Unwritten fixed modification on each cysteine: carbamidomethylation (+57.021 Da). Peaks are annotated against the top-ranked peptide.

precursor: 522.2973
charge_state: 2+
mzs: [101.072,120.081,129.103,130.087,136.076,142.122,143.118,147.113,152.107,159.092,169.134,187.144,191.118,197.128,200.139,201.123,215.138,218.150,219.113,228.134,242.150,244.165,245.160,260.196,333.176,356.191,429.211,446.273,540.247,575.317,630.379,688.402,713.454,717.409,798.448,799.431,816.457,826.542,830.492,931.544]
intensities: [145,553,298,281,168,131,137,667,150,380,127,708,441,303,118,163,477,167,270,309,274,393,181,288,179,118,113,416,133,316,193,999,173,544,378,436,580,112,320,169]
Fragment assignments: immonium Q at 101.072; y1-H2O at 129.103; y1-NH3 at 130.087; y1 at 147.113; immonium W at 159.092; a3 at 200.139; b3 at 228.134; int. LQ at 242.150; y2 at 260.196; b4 at 356.191; int. IEW at 429.211; y3 at 446.273; y4 at 575.317; y5 at 688.402; y6-H2O at 798.448; y6-NH3 at 799.431; y6 at 816.457
Peptide call: GGLQIEWLK (0.99)
PTMs: none | Formula: C49H78N12O13 | Mass error: -1.0 ppm | Matched intensity: 50% | From protein: Basement membrane-specific heparan sulfate proteoglycan core protein isoform X1 (hspg2, A0A8M9PWV8) | Protein's organism: Danio rerio | Measured neutral mass: 1042.580 Da | Residues whose order the peaks leave open: G1-L3

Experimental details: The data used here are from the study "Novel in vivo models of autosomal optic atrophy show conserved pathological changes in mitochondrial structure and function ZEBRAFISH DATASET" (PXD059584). The analysed material came from Danio rerio. Sample details: material: larval heads. Protease for the digest: trypsin. Recorded on Q Exactive. Fragment m/z values are singly charged equivalents where a charge could be assigned, and as recorded otherwise.